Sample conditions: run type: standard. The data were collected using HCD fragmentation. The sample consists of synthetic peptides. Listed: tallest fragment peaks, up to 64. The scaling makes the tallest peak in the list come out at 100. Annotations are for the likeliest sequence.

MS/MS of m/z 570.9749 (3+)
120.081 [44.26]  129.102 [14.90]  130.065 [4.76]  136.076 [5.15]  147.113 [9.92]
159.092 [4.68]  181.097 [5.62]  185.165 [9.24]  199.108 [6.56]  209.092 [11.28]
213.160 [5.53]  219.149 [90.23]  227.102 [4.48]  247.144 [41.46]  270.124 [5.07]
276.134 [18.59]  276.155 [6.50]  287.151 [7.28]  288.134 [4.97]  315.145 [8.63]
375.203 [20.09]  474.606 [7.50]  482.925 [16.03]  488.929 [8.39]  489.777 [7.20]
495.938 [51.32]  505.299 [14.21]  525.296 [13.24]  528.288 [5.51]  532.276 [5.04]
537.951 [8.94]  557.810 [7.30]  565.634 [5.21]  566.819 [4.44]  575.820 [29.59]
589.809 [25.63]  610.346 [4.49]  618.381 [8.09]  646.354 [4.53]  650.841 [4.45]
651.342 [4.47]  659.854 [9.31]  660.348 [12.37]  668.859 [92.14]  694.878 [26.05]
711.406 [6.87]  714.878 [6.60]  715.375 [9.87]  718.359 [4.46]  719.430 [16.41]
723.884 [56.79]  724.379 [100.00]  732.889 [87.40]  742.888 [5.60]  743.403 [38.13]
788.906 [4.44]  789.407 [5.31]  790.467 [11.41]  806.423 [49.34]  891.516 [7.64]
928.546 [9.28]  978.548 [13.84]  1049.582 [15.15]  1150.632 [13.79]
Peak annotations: y1 +K = 147.113, y2 +E = 276.155, y4 +TK = 505.299, y5 +I = 618.381, y6 +T = 719.430, y7 +A = 790.467, y8 +T = 891.516, y9 +S = 978.548, y9^2 = 489.777, y10 +A = 1049.582, y10^2 = 525.296, y11 +T = 1150.632, y11^2 = 575.820, y12^2 +W = 668.859, y13^2 +Q = 732.889, y13^3 = 488.929, y14^2 +F = 806.423, y14^3 = 537.951, b2 +VF = 247.144, b3 +Q = 375.203, y1-18 = 129.102, y11-18^2 = 566.819, y12-18^2 = 659.854, y12-17^2 = 660.348, y13-18^2 = 723.884, y13-17^2 = 724.379, a2 = 219.149, int. WT-18 = 270.124, int. FQ = 276.134, int. QW-28 = 287.151, int. WT = 288.134, int. QW = 315.145, Imm-F = 120.081, Imm-W = 159.092
Interpretation: VFQWTASTATITKEK, probability 99%
PTMs: none
Elemental formula: C78H123N19O24
Intensity explained: 73%
Backbone bonds with an ion: 13 of 14
Precursor neutral mass: 1709.903 Da